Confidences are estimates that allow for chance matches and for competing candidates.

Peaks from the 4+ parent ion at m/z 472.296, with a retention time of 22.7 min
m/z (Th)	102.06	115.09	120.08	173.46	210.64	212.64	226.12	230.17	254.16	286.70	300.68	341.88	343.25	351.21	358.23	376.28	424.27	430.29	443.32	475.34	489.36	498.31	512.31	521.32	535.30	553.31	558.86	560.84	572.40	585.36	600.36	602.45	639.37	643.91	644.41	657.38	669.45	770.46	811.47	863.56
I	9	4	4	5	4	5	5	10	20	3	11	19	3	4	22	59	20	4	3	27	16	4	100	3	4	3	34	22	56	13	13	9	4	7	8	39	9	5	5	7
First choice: [+229.1629]-GALEGLPRPPPPVK[+229.1629]
Assignment confidence: near certain, 99%
Also possible: none found
Calculated mass: 1885.1555 Da; Explained intensity: 80%; Backbone bonds with an ion: 10 of 13; Protein: Xaa-Arg dipeptidase (PM20D2, Q8IYS1); Residues the ladder does not order: G1-A2, L3-E4, P7-R8
Explained peaks:
m/z 512.31: b8^2+
m/z 376.28: y1
m/z 572.40: y3
m/z 657.38: b5
m/z 558.86: y8^2+
m/z 475.34: y2
m/z 560.84: b9^2+
m/z 358.23: b2
m/z 254.16: int. PR
m/z 424.27: int. GLPR
m/z 600.36: b4
m/z 230.17: whole tag
m/z 102.06: immonium E
m/z 669.45: y4
m/z 644.41: y10^2+ 13C
m/z 643.91: y10^2+
m/z 863.56: y6
m/z 770.46: b6
m/z 351.21: int. PRP
m/z 639.37: b5-H2O
m/z 443.32: a3
m/z 286.70: y3^2+

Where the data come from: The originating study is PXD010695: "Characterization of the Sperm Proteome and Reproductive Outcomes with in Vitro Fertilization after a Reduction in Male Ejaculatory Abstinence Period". Taxonomy: Homo sapiens. Conditions of this sample: material: sperm from semen; clinical group: normal. Protease for the digest: trypsin. The measurements used Orbitrap Fusion as the mass spectrometer and HCD for fragmentation.